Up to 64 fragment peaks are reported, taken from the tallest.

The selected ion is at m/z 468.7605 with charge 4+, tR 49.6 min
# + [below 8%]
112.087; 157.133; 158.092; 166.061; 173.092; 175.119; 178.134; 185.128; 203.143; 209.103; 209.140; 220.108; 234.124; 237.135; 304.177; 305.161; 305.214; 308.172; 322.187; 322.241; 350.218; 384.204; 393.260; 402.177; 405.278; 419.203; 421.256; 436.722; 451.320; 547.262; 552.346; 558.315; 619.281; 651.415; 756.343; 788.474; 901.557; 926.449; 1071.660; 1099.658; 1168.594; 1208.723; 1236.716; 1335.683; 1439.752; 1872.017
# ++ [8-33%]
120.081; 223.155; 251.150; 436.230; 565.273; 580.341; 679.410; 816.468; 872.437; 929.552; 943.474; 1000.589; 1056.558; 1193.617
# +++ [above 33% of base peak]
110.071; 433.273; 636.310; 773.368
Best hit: (tmtpro)-QFVHLAVHAENFR (confident)
PTMs: a TMTpro tag on the N-terminus | Calculated monoisotopic mass: 1871.0127 Da | Intensity explained: 95% | Bond coverage: 12 of 12 | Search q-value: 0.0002 | Organism: Rattus norvegicus | Residues whose order the peaks leave open: none
Labelled peaks: 175.12 = y1 | 322.19 = y2 | 436.23 = y3 | 565.27 = y4 | 636.31 = y5 | 773.37 = y6 | 872.44 = y7 | 436.72 = y7++ | 943.47 = y8 | 1056.56 = y9 | 1193.62 = y10 | 1439.75 = y12 | 433.27 = b1 | 580.34 = b2 | 679.41 = b3 | 816.47 = b4 | 929.55 = b5 | 1000.59 = b6 | 1099.66 = b7 | 1236.72 = b8 | 158.09 = y1-NH3 | 304.18 = y2-H2O | 305.16 = y2-NH3 | 419.20 = y3-NH3 | 547.26 = y4-H2O | 619.28 = y5-NH3 | 756.34 = y6-NH3 | 926.45 = y8-NH3 | 405.28 = a1 | 552.35 = a2 | 651.42 = a3 | 788.47 = a4 | 901.56 = a5 | 1071.66 = a7 | 1208.72 = a8 | 1872.02 = prec | 157.13 = LA-CO internal | 185.13 = LA internal | 209.10 = HA internal | 209.14 = VH-CO internal | 223.16 = HL-CO internal | 237.14 = VH internal | 251.15 = HL internal | 308.17 = AVH internal | 350.22 = VHL internal | 384.20 = FVH internal | 421.26 = VHLA internal | 110.07 = immonium H | 112.09 = immonium R-NH3 | 120.08 = immonium F | 305.21 = whole tag

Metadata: The material is from Rattus norvegicus. Sample conditions: material: hippocampus; time: aged (70 weeks old at start); tmt mix: ethanol gavage and water gavage rats; fraction: 10. Digestion was done with trypsin. Run on Q Exactive HF.